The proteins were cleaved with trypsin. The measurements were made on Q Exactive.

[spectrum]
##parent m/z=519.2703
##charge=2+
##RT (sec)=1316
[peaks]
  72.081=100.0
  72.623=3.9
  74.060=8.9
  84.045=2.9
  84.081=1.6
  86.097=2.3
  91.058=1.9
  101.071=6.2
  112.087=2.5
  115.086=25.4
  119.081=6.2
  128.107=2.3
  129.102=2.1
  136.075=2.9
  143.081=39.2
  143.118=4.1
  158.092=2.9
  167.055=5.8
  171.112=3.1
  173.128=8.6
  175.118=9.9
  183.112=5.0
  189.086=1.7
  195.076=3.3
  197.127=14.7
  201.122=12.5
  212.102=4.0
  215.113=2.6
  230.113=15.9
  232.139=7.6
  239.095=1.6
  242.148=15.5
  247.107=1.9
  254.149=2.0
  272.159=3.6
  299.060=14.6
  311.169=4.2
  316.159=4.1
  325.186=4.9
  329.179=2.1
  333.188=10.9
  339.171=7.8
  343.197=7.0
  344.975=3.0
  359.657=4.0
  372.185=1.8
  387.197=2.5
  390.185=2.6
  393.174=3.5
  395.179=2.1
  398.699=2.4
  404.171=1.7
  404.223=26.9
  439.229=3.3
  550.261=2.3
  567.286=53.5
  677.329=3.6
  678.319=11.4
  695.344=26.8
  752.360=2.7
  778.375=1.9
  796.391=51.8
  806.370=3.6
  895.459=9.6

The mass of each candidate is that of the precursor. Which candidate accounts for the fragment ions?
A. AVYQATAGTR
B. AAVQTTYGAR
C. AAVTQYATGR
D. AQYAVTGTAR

(C)

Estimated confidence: almost certain
Ions assigned:
Imm-V 72.081
y5 567.286
y7 796.391
b2 143.081
y4 404.223
y6 695.344
a2 115.086
internal-TQ 230.113
b3 242.148
internal-VT 201.122
y6-NH3 678.319
y3 333.188
y1 175.118
y8 895.459
Imm-T 74.060
internal-VT-CO 173.128
y6-H2O^2 339.171
y2 232.139
b4 343.197
Imm-Q 101.071
internal-VT-H2O 183.112
b4-H2O 325.186
internal-VTQ-H2O 311.169
internal-AV-CO 143.118
y3-NH3 316.159
internal-TQ-H2O 212.102
internal-AVT 272.159
y6-H2O 677.329
internal-TQY 393.174
y8-H2O^2 439.229
internal-AV 171.112
y1-NH3 158.092
Imm-Q-NH3 84.045
Imm-Y 136.075
y2-NH3 215.113
y7-NH3^2 390.185
Imm-R-NH3 112.087
y4-NH3 387.197
y7^2 398.699
y5-NH3 550.261
internal-VTQ 329.179
internal-AVT-H2O 254.149
y7-H2O 778.375